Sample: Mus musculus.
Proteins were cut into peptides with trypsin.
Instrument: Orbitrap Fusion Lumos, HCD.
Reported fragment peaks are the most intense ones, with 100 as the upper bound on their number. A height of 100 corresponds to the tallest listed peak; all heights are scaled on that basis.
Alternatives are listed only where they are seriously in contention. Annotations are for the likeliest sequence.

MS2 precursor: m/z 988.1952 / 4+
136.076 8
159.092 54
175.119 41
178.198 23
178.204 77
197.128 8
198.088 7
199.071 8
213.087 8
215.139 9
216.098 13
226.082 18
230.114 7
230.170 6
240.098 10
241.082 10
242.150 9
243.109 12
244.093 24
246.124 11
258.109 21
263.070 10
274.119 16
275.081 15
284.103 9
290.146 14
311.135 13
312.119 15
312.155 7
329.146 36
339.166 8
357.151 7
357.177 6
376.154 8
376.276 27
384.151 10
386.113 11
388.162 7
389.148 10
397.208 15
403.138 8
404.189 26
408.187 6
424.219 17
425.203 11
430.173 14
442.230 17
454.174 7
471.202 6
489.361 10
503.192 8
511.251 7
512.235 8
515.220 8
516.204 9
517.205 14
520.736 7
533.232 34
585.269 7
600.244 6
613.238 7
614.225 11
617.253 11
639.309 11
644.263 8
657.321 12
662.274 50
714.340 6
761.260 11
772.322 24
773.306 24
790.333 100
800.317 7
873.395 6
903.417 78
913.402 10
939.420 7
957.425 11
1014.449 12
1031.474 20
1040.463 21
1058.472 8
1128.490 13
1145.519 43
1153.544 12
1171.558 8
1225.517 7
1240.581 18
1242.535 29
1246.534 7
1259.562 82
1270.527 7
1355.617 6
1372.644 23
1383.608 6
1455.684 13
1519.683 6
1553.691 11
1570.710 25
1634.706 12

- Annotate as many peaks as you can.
  m/z 175.119: y1 +R
m/z 290.146: y2 +D
m/z 404.189: y3 +N
m/z 533.232: y4 +E
m/z 662.274: y5 +E
m/z 790.333: y6 +Q
m/z 903.417: y7 +I
m/z 1031.474: y8 +Q
m/z 1145.519: y9 +N
m/z 1259.562: y10 +N
m/z 1372.644: y11 +I
m/z 1519.683: y12 +M[Oxidation]
m/z 1634.706: y13 +D
m/z 258.109: b2 +QE
m/z 329.146: b3 +A
m/z 442.230: b4 +L
m/z 657.321: b6 +SQ
m/z 714.340: b7 +G
m/z 957.425: b9 +QD
m/z 1058.472: b10 +T
m/z 1171.558: b11 +L
m/z 515.220: y4-H2O
m/z 516.204: y4-NH3
m/z 644.263: y5-H2O
m/z 772.322: y6-H2O
m/z 773.306: y6-NH3
m/z 1014.449: y8-NH3
m/z 1128.490: y9-NH3
m/z 1242.535: y10-NH3
m/z 1355.617: y11-NH3
m/z 1455.684: y12-CH4SO
m/z 1570.710: y13-CH4SO
m/z 240.098: b2-H2O
m/z 241.082: b2-NH3
m/z 311.135: b3-H2O
m/z 312.119: b3-NH3
m/z 424.219: b4-H2O
m/z 425.203: b4-NH3
m/z 511.251: b5-H2O
m/z 512.235: b5-NH3
m/z 639.309: b6-H2O
m/z 939.420: b9-H2O
m/z 1040.463: b10-H2O
m/z 1153.544: b11-H2O
m/z 1240.581: b12-H2O
m/z 230.114: a2
m/z 197.128: internal TL-H2O
m/z 198.088: internal SQ-H2O
m/z 215.139: internal TL
m/z 216.098: internal SQ
m/z 242.150: internal IQ
m/z 243.109: internal QN
m/z 244.093: internal QD
m/z 246.124: internal SW-CO
m/z 263.070: internal DM[Oxidation]
m/z 274.119: internal SW
m/z 275.081: internal NC[Carbamidomethyl]
m/z 339.166: internal NEI-H2O
m/z 357.151: internal NNQ
m/z 357.177: internal NEI
m/z 376.154: internal IDM[Oxidation]
m/z 388.162: internal SWN
m/z 389.148: internal C[Carbamidomethyl]ID
m/z 403.138: internal QNC[Carbamidomethyl]
m/z 430.173: internal WNE
m/z 503.192: internal NC[Carbamidomethyl]ID
m/z 517.205: internal SWNE
m/z 159.092: imm(W)

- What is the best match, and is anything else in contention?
  QEALSQGQDTLSWNEIQNC[Carbamidomethyl]IDM[Oxidation]INNQIQEENDR
Conf.: high

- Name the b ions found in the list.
  b2, b3, b4, b6, b7, b9, b10 and b11.

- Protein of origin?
  Ras GTPase-activating-like protein IQGAP2 (Iqgap2, Q3UQ44), residues 421 to 453.

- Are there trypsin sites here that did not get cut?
  No missed cleavages.